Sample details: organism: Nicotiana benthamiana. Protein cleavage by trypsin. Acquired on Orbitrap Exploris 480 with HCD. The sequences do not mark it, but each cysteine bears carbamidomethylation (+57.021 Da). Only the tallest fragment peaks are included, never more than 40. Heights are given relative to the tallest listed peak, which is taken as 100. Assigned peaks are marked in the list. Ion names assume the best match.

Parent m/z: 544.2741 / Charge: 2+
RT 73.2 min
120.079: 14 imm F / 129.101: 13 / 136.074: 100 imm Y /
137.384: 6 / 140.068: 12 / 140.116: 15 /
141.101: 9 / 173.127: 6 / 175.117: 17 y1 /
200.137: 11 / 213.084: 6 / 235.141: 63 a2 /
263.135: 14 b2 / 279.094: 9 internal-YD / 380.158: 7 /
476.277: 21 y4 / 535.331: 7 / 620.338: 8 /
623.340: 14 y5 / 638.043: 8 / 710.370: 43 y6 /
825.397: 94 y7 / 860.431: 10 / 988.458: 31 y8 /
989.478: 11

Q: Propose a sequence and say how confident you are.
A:
* VYDSFTISR | very strong, 99%

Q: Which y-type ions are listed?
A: y1, y4, y5, y6, y7 and y8.

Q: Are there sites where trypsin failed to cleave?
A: Missed cleavages: none.